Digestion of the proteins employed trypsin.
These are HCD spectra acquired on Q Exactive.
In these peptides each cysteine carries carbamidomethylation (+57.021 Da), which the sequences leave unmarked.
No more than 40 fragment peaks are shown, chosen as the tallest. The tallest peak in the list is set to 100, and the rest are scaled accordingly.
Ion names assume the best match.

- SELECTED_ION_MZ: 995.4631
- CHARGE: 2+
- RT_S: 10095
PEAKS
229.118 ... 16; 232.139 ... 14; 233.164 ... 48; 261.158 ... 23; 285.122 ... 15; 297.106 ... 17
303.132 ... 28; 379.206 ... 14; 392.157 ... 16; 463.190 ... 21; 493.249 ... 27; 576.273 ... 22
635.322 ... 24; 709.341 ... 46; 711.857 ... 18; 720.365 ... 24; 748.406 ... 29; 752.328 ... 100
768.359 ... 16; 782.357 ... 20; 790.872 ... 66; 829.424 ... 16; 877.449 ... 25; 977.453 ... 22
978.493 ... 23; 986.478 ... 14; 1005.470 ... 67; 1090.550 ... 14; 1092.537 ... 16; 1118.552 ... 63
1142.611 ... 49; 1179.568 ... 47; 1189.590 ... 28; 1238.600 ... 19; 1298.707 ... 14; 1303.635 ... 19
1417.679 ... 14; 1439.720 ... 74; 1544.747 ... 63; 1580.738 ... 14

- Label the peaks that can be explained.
  y2 +DY (297.106), y11 (1238.600), b5 (493.249), b8 +SGD (752.328), b11 +PGV (1005.470), b12 +I (1118.552), b13 +A (1189.590), b14 +N (1303.635), b15 +N (1417.679), b15^2 (709.341), b16 +Y (1580.738), b16^2 (790.872), b16-NH3^2 (782.357), ID internal (229.118), NNY internal (392.157), ANNY internal (463.190)

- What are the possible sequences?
  ANHGISGDPGVIANNYIDY
Certainty: very strong

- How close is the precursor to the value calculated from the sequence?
  With a calculated m/z of 995.4687, the error comes to -5.6 ppm.